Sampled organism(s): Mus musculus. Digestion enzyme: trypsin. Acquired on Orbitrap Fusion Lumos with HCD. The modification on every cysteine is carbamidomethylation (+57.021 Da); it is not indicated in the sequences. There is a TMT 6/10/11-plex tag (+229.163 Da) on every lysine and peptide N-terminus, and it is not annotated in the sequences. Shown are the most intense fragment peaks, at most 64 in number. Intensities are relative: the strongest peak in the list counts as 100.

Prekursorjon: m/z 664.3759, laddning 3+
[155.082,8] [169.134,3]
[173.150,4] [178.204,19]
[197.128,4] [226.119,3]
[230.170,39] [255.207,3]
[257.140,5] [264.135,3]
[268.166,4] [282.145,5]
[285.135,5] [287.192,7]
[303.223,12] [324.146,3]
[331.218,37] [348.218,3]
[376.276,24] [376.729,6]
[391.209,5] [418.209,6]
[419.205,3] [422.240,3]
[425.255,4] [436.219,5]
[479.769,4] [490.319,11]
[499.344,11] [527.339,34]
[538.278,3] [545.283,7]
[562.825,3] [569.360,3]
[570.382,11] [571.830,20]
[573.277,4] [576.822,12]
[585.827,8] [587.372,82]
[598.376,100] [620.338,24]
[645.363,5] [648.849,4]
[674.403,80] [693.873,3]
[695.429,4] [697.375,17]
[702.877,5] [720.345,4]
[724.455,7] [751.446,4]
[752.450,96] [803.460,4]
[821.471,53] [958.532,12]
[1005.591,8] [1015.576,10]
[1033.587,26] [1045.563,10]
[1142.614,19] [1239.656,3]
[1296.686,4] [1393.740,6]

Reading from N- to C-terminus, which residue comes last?
Lysine, K.

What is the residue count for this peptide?
It contains 15 residues.

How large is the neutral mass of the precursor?
1990.106 Da, found by subtracting 1.00728 from the m/z and multiplying the difference by 3.

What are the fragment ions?
376.276 [y1] | 490.319 [y2] | 587.372 [y3] | 674.403 [y4] | 821.471 [y5] | 958.532 [y6] | 479.769 [y6++] | 1045.563 [y7] | 1142.614 [y8] | 620.338 [y9++] | 1296.686 [y10] | 648.849 [y10++] | 1393.740 [y11] | 697.375 [y11++] | 331.218 [b1] | 527.339 [b3] | 598.376 [b4] | 695.429 [b5] | 752.450 [b6] | 1033.587 [b9] | 585.827 [b10++] | 702.877 [b12++] | 569.360 [y3-H2O] | 803.460 [y5-H2O] | 1015.576 [b9-H2O] | 576.822 [b10-H2O++] | 693.873 [b12-H2O++] | 303.223 [a1] | 499.344 [a3] | 570.382 [a4] | 724.455 [a6] | 1005.591 [a9] | 155.082 [internal-PG] | 169.134 [internal-PV-CO] | 197.128 [internal-PV] | 226.119 [internal-APG] | 257.140 [internal-HF-CO] | 264.135 [internal-PPS-H2O] | 268.166 [internal-PVA] | 282.145 [internal-PPS] | 285.135 [internal-HF] | 419.205 [internal-PPSH] | 422.240 [internal-PVAPG] | 436.219 [internal-PGPPS] | 573.277 [internal-PGPPSH] | 230.170 [cleaved tag]

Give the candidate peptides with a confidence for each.
TPVAPGPPSHFSPNK
ID confidence: 0.99
Alternative assignments: none